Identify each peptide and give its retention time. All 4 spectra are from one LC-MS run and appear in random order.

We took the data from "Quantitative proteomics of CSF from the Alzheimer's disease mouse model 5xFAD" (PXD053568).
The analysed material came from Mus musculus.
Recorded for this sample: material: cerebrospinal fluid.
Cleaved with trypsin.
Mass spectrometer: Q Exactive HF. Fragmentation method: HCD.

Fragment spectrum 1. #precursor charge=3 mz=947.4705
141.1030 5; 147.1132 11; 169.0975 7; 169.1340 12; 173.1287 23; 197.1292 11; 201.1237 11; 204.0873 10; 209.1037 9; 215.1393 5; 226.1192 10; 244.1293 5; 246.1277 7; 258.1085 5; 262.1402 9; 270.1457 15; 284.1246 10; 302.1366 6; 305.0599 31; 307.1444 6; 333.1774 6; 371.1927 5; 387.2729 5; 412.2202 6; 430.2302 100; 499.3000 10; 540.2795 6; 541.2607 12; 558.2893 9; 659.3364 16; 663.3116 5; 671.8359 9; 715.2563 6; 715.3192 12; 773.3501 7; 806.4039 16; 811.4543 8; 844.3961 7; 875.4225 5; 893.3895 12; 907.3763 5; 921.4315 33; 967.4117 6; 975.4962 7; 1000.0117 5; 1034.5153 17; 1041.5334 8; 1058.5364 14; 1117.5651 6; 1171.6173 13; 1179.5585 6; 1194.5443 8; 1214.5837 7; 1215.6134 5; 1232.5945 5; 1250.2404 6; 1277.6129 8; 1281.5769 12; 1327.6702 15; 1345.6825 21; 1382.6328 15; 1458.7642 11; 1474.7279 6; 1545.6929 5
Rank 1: SSIPVPTHYYSIITSC(cam)LDFTQPADK (0.99)
Assignments: int. PA-28 at 141.10; y1 at 147.11; int. PA at 169.10; int. PV-28 at 169.13; int. SI-28 at 173.13; int. PV at 197.13; int. SI at 201.12; int. IT at 215.14; int. QP at 226.12; y2-18 at 244.13; y2 at 262.14; b3-18 at 270.15; int. PAD at 284.12; y3 at 333.18; y4-18 at 412.22; y4 at 430.23; y5-18 at 540.28; y5-17 at 541.26; y5 at 558.29; y6 at 659.34; y7 at 806.40; y8 at 921.43; y9 at 1034.52; y10 at 1194.54; b11-18 at 1214.58; b11 at 1232.59; y11 at 1281.58; b12-18 at 1327.67; b12 at 1345.68; y12 at 1382.63; b13 at 1458.76
Eluted at 104.8 min

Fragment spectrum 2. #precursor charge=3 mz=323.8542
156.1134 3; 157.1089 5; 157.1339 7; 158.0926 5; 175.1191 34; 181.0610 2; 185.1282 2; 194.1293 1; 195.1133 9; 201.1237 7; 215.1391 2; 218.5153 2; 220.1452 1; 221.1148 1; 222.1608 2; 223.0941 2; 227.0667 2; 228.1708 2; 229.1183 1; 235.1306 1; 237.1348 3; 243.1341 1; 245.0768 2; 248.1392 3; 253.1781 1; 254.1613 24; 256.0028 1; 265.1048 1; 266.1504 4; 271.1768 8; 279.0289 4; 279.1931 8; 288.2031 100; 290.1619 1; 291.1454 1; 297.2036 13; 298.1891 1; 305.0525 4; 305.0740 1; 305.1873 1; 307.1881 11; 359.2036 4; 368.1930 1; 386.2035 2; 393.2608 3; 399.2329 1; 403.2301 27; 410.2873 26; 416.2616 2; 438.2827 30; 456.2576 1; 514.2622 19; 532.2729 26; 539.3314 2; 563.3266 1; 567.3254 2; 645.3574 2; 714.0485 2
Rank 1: RPALEDLR (0.99)
Assignments: y1-18 at 157.11; int. AL-28 at 157.13; y1-17 at 158.09; y1 at 175.12; int. AL at 185.13; int. DL-28 at 201.12; int. LE-28 at 215.14; int. ED-18 at 227.07; int. DL at 229.12; b2-17 at 237.13; int. LE at 243.13; int. ED at 245.08; b2 at 254.16; y2-17 at 271.18; y2 at 288.20; a3 at 297.20; b3-18 at 307.19; y3-17 at 386.20; y3 at 403.23; a4 at 410.29; b4 at 438.28; y4-18 at 514.26; y4 at 532.27; a5 at 539.33; b5 at 567.33; y5 at 645.36
Eluted at 35.4 min

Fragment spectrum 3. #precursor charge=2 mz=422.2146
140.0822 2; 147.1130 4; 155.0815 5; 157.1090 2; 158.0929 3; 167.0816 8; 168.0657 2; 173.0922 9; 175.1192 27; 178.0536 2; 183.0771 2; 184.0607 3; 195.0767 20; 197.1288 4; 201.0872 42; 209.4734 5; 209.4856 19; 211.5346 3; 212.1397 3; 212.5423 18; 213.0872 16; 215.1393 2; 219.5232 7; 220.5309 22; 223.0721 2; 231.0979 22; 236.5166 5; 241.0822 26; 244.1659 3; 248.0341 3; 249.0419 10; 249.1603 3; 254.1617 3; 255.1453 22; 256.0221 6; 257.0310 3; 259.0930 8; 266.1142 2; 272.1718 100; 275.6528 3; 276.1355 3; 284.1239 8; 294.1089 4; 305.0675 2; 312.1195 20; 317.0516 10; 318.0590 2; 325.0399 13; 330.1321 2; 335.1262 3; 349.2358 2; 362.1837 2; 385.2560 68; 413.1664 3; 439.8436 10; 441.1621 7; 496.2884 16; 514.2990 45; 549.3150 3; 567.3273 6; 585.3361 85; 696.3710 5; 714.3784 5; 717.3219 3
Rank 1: EEAEIPR (0.99)
Assignments: y1-18 at 157.11; y1-17 at 158.09; int. EA-28 at 173.09; y1 at 175.12; int. EA-18 at 183.08; int. EA at 201.09; a2 at 231.10; b2-18 at 241.08; y2-18 at 254.16; y2-17 at 255.15; b2 at 259.09; y2 at 272.17; b3-18 at 312.12; b3 at 330.13; y3 at 385.26; b4-18 at 441.16; y4-18 at 496.29; y4 at 514.30; y5-18 at 567.33; y5 at 585.34; y6-18 at 696.37; y6 at 714.38
Eluted at 26.9 min

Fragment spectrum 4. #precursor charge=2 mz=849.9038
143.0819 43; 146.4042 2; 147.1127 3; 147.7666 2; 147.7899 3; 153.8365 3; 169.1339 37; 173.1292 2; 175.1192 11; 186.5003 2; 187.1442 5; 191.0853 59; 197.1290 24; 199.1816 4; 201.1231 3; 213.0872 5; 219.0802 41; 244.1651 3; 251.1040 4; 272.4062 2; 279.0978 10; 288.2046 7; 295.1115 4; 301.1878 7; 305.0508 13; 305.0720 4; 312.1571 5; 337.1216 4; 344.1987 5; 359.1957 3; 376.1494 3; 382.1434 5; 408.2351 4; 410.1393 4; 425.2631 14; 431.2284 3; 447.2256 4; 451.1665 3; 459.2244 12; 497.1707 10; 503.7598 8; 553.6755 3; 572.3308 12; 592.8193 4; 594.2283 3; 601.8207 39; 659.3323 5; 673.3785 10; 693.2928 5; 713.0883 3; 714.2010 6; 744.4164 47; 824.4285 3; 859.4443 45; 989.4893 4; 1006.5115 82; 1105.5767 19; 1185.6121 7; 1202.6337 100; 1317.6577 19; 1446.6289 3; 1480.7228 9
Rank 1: SMYDPVFDATFHLR (0.99)
Assignments: int. PV-28 at 169.13; y1 at 175.12; a2 at 191.09; int. PV at 197.13; int. DP at 213.09; b2 at 219.08; int. YD-28 at 251.10; int. YD at 279.10; y2 at 288.20; int. MY at 295.11; int. DPV at 312.16; int. PVF at 344.20; int. YDP at 376.15; b3 at 382.14; y3-17 at 408.24; int. MYD at 410.14; y3 at 425.26; int. DPVF at 459.22; b4 at 497.17; y8^2+ at 503.76; y4 at 572.33; y10-18^2+ at 592.82; b5 at 594.23; y10^2+ at 601.82; y11^2+ at 659.33; y5 at 673.38; b6 at 693.29; y6 at 744.42; y7 at 859.44; y8-17 at 989.49; y8 at 1006.51; y9 at 1105.58; y10-17 at 1185.61; y10 at 1202.63; y11 at 1317.66; y12 at 1480.72
Eluted at 96.3 min